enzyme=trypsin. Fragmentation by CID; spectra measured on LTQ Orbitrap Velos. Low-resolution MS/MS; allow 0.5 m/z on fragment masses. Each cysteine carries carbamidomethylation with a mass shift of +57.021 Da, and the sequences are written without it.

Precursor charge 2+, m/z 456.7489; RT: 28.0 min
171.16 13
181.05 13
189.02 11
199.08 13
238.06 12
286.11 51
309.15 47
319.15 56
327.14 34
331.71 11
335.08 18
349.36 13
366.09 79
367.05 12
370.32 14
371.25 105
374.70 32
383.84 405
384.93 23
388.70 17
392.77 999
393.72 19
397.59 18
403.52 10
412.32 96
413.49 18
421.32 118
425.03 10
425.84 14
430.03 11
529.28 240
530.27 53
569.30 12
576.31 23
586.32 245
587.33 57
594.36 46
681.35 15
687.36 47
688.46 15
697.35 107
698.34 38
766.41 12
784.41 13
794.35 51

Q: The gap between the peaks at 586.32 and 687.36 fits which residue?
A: Gap: 101.04 | Match: threonine (T) | Residue mass: 101.05

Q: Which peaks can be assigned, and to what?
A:
- y3, 319.15
- y5, 529.28
- y6, 586.32
- y7, 687.36
- y8²⁺, 392.77
- y9²⁺, 421.32
- b4, 327.14
- b7, 594.36
- y8-H2O²⁺, 383.84
- y9-H2O²⁺, 412.32
- b4-H2O, 309.15
- b5-H2O, 366.09
- b7-H2O, 576.31
- b5-H2O M+1, 367.05
- y5 M+1, 530.27
- y6 M+1, 587.33
- y7 M+1, 688.46

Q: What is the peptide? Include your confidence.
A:
#1 AGPTGPIGSR	near certain